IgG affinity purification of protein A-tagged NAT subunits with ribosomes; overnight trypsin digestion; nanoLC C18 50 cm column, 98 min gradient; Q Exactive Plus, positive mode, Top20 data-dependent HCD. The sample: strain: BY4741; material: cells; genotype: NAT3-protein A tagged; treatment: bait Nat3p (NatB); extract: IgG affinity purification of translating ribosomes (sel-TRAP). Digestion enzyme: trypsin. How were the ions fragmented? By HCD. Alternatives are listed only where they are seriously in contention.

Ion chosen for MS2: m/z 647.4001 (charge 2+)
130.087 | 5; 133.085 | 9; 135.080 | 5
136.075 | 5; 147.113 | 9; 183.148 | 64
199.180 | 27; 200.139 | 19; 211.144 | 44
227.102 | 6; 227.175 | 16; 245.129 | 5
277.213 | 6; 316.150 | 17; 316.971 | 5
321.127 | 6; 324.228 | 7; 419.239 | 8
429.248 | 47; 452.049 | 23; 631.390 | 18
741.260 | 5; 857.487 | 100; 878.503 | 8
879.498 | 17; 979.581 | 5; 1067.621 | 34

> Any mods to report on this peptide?
No, none to report.

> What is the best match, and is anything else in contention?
{"LLPIPELVPFR": "99%"}

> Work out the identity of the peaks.
419.239 -> y3, 631.390 -> y5, 857.487 -> y7, 429.248 -> y7^2+, 1067.621 -> y9, 227.175 -> b2, 324.228 -> b3, 199.180 -> a2, 183.148 -> internal LP-CO, 211.144 -> internal LP, 227.102 -> internal PE, 245.129 -> internal PF

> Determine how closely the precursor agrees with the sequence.
The calculated m/z equals 647.4001; accordingly, the error equals 0.0 ppm.

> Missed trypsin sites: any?
No site was missed.

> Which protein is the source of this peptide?
Serine/threonine-protein kinase TEL1 (TEL1, P38110), residues 2641 to 2651.

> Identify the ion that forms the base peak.
Ion: y7. m/z: 857.487. Corresponds to the last 7 residues (PELVPFR), charge 1+.